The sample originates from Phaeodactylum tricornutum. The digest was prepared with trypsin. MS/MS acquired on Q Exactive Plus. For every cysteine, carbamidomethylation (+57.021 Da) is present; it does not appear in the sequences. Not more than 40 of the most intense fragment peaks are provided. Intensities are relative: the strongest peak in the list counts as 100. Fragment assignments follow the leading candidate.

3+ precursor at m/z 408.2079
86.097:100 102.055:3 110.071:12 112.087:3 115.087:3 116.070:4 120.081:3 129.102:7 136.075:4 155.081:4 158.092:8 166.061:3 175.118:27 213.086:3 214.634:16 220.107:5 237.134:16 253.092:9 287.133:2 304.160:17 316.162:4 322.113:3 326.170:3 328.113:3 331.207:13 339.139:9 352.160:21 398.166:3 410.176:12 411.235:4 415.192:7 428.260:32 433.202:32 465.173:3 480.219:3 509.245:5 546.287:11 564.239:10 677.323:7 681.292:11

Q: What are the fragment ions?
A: 175.118 is y1 +R | 304.160 is y2 +E | 433.202 is y3 +E | 546.287 is y4 +I | 237.134 is b2 +VH | 352.160 is b3 +D | 564.239 is b5 +PD | 677.323 is b6 +L | 158.092 is y1-NH3 | 287.133 is y2-NH3 | 415.192 is y3-H2O | 213.086 is int DP | 253.092 is int HD | 326.170 is int PDL | 328.113 is int DPD | 465.173 is int HDPD | 86.097 is imm L/I | 102.055 is imm E | 110.071 is imm H | 112.087 is imm R-NH3

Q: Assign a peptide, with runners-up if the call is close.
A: VHDPDLIEER
Confidence in the match: 0.99

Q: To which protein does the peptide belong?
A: aspartate--tRNA ligase (PTTT1_LOCUS7921, A0A8J9TF93), residues 510 to 519.

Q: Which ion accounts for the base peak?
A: m/z 86.097, ion imm L/I, the immonium ion of leucine or isoleucine.